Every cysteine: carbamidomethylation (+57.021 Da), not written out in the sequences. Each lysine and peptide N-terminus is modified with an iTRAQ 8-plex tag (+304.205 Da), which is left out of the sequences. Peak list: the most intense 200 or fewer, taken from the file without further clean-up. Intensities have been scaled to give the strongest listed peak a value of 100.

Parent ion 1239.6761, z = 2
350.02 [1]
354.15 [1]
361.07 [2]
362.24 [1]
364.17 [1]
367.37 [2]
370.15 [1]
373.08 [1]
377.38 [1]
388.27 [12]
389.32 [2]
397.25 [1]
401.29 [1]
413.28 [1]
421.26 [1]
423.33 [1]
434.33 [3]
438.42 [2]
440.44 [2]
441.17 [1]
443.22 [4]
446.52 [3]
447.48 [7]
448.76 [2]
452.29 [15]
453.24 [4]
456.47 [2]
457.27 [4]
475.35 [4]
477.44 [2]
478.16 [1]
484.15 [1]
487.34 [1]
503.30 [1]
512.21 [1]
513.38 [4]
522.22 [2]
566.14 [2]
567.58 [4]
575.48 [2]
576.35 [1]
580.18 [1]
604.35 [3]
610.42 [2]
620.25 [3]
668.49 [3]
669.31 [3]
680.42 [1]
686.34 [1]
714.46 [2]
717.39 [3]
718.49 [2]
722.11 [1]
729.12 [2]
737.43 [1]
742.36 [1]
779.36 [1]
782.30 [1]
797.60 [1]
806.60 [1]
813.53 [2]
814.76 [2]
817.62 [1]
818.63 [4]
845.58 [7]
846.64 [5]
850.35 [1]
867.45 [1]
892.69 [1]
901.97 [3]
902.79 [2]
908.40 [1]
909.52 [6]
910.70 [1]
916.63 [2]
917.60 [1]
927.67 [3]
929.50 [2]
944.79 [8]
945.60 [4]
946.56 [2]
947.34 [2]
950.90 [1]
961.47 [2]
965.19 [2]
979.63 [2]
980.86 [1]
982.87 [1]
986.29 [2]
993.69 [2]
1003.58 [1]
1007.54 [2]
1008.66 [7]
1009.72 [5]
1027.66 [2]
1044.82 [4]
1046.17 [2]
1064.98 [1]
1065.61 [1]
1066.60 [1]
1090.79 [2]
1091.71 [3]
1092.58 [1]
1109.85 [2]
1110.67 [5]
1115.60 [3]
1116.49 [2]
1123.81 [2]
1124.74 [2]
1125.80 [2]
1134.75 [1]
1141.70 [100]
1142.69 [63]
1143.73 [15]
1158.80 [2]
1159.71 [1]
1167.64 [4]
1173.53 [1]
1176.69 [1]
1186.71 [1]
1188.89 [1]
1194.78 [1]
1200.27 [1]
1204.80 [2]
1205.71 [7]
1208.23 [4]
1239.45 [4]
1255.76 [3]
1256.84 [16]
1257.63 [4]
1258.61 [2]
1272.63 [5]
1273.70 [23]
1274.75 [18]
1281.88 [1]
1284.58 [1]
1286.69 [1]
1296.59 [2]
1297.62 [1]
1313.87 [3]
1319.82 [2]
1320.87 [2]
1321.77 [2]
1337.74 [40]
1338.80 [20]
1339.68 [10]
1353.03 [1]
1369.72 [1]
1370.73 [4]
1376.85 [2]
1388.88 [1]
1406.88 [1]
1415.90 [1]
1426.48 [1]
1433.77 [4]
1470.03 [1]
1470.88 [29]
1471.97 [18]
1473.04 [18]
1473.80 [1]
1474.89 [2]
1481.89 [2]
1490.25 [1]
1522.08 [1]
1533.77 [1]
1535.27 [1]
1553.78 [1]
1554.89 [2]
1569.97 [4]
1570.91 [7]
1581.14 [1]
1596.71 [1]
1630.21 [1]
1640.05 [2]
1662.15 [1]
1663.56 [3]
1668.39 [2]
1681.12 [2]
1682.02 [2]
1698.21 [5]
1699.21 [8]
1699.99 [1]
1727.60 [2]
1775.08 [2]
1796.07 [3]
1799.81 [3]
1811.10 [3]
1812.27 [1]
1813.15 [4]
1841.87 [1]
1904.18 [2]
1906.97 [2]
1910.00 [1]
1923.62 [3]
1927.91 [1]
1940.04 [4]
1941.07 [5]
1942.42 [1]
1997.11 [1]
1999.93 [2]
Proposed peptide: M(+15.99)SELQVTLDPVQLESSLLR (near certain, 99%)
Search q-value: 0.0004
Measured neutral mass: 2477.338 Da
Order taken from the database: L4-Q5, T7-L8, P10-V11, Q12-E14, S15-R19
Peak labels:
575.48,y5
945.60,y8
1141.70,y10
1256.84,y11
1470.88,y13
1569.97,y14
1811.10,y16
1940.04,y17
452.29,b1
668.49,b3
909.52,b5
1008.66,b6
1337.74,b9
927.67,y8-H2O
1091.71,b7-H2O
1205.71,b8-NH3
1319.82,b9-H2O
453.24,b1 iso1
910.70,b5 iso1
946.56,y8 iso1
1009.72,b6 iso1
1142.69,y10 iso1
1338.80,b9 iso1
1471.97,y13 iso1
1812.27,y16 iso1
1941.07,y17 iso1

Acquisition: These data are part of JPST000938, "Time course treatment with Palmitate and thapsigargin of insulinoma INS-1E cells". organism=Rattus rattus. Recorded for this sample: material: INS-1E insulinoma cells; strain: INS-1E. Enzyme: trypsin. Instrument: LTQ Orbitrap Velos; fragmentation: CID. Low-resolution MS/MS; allow 0.5 m/z on fragment masses.